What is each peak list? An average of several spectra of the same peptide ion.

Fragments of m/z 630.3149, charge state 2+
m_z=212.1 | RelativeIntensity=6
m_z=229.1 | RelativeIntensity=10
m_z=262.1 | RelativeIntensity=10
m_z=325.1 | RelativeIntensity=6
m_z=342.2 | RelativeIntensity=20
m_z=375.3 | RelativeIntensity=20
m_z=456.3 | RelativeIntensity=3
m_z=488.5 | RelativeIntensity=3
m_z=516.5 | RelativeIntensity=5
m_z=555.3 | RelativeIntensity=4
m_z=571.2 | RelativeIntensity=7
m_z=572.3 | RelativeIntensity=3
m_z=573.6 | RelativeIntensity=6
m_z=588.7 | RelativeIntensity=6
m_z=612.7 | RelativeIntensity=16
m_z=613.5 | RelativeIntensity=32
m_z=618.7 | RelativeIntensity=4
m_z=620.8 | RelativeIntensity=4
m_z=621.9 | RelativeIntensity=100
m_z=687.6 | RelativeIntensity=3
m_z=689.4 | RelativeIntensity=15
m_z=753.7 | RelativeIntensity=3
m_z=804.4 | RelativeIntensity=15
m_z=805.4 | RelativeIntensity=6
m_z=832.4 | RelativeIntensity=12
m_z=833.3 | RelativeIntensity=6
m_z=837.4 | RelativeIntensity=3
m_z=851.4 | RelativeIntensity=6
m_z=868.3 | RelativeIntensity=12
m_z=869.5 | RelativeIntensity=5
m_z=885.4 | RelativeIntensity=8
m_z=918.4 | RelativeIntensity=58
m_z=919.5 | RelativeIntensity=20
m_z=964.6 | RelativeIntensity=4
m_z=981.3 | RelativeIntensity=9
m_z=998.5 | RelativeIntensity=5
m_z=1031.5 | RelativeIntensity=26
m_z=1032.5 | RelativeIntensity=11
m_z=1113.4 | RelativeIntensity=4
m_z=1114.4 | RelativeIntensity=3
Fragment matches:
212.1,b_2-NH3
229.1,b_2
262.1,y_2
325.1,b_3-NH3
342.2,b_3
375.3,y_3
456.3,b_4
488.5,y_4
516.5,y_9++
571.2,b_5
572.3,b_5 M+1
689.4,y_6
804.4,y_7
805.4,y_7 M+1
868.3,b_8-NH3
885.4,b_8
918.4,y_8
919.5,y_8 M+1
998.5,b_9
1031.5,y_9
1032.5,y_9 M+1
1113.4,b_10
1114.4,b_10 M+1
Plausible peptides:
* NNLNDSNILDK - 99%
PTMs: none
Monoisotopic mass: 1258.6153 Da
Matched intensity: 55%
Backbone bonds with an ion: 8 of 10

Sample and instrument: The sample was obtained from Plasmodium falciparum. Fragmentation by CID. Fragment masses are of low resolution, good to about 0.5 m/z.